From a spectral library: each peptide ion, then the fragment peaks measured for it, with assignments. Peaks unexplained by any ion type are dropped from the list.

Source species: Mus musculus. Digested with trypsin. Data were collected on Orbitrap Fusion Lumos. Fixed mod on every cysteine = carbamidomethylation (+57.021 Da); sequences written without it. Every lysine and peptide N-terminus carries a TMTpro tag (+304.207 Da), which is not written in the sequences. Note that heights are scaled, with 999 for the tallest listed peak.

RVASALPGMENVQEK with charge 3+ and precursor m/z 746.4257
305.2162[727] (whole tag)
415.1672[202] (internal PGME)
451.3232[621] (y1)
528.8290[396] (b8^2)
580.3571[815] (y2)
594.3509[236] (b9^2)
658.8713[821] (b10^2)
691.3991[253] (y3-NH3)
708.4236[684] (y3)
715.8920[999] (b11^2)
718.4505[217] (b4)
761.4983[235] (a5)
772.4616[422] (b5-NH3)
789.4963[396] (b5)
874.5811[888] (a6)
885.5580[269] (b6-NH3)
902.5759[679] (b6)
1056.6576[221] (b8)
Confidence: 99%